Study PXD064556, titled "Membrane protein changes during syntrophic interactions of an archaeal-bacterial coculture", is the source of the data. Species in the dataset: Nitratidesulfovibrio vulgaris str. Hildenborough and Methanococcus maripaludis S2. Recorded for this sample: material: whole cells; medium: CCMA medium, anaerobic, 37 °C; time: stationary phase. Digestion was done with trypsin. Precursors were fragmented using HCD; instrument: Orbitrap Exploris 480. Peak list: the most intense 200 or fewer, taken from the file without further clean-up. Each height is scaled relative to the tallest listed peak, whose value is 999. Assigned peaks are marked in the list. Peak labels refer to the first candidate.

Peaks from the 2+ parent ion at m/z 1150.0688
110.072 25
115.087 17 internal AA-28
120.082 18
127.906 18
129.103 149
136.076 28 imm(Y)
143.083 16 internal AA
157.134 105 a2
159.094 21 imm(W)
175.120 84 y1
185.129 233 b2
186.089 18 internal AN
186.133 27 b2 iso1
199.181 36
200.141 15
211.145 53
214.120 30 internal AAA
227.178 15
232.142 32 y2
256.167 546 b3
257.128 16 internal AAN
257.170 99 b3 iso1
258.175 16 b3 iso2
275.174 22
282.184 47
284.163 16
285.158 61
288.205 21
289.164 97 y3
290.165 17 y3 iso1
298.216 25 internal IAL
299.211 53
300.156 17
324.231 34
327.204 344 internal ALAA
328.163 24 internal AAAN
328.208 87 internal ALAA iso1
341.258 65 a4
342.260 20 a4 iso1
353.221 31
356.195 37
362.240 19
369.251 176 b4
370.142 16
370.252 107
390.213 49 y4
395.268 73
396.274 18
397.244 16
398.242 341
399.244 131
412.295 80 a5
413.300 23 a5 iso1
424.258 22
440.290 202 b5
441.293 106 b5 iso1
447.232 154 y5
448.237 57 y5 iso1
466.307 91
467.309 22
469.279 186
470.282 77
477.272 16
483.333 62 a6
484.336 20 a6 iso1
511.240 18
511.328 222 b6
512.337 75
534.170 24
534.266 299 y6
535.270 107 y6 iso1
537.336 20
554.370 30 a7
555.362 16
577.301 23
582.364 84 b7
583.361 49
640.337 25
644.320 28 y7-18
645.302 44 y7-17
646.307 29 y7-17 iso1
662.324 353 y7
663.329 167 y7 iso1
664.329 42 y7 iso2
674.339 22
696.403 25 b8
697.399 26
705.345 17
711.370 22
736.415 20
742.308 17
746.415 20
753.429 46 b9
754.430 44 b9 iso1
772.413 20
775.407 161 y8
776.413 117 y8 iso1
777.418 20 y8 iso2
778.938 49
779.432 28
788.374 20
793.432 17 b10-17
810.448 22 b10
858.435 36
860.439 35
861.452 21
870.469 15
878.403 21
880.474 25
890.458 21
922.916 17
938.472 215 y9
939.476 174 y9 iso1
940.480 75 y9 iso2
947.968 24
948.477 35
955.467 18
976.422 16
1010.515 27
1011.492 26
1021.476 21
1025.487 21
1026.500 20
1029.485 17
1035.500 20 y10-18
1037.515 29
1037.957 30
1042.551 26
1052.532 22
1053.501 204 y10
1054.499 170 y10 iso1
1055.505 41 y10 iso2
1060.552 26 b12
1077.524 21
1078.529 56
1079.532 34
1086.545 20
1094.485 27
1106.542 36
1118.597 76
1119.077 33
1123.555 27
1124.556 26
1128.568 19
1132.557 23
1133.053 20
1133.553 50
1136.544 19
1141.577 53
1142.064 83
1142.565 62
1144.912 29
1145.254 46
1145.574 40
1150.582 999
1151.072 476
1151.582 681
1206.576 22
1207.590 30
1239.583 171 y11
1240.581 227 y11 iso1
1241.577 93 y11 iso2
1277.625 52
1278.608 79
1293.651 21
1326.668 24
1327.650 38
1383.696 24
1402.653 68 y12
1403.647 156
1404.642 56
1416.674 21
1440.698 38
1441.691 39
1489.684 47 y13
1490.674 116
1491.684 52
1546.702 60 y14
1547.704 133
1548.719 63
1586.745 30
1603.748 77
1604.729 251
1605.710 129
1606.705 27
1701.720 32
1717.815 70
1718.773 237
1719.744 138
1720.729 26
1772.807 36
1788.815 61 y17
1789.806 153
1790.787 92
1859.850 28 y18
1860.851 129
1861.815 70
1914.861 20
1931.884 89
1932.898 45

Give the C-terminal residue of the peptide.
It is arginine (R).

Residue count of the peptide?
It contains 23 residues.

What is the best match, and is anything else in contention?
AIALAAANGGSYWDYIQSGTGGR (99%)

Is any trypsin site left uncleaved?
Count: 0.

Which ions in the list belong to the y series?
y1, y2, y3, y4, y5, y6, y7, y8, y9, y10, y11, y12, y13, y14, y17 and y18.

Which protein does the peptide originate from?
Alcohol dehydrogenase, iron-containing (DVU_2885, Q727H0, Nitratidesulfovibrio vulgaris), residues 106 to 128.

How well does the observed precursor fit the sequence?
The theoretical m/z is 1150.0587, which gives an error of +8.8 ppm.